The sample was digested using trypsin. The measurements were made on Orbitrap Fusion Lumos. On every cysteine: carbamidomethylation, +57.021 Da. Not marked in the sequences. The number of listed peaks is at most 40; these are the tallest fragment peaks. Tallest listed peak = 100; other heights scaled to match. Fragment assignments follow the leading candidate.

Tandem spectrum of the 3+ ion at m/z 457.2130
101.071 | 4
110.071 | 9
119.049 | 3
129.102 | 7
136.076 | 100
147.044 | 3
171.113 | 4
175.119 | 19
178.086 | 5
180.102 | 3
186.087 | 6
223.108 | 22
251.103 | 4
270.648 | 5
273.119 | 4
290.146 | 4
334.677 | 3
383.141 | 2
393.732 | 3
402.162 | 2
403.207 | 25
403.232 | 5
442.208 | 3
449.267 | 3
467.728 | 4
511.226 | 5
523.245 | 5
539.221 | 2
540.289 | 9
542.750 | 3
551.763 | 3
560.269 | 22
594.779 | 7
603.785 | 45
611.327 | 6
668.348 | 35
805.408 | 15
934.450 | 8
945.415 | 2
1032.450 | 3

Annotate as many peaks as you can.
y1+ at 175.119 | y2+ at 290.146 | y3+ at 403.232 | y4+ at 540.289 | y4++ at 270.648 | y5+ at 611.327 | y6+ at 668.348 | y6++ at 334.677 | y7+ at 805.408 | y7++ at 403.207 | y8+ at 934.450 | y8++ at 467.728 | y10++ at 560.269 | y11++ at 603.785 | b2+ at 251.103 | y2-NH3+ at 273.119 | y9-NH3++ at 523.245 | y11-H2O++ at 594.779 | a2+ at 223.108 | internal-GQ at 186.087 | internal-SGQE at 402.162 | immonium Q at 101.071 | immonium H at 110.071 | immonium Y at 136.076

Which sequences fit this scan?
YSGQEHGAHLDR (confident)

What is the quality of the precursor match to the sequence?
The m/z should be 457.2130 in theory, so the error is +0.1 ppm.

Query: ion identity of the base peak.
What appears at m/z 136.076 is immonium Y, namely the immonium ion of tyrosine.

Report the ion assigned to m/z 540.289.
That's y4+ at m/z 540.289, in other words the last 4 residues (HLDR), charge 1+.

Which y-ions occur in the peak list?
y1, y2, y3, y4, y5, y6, y7, y8, y10 and y11.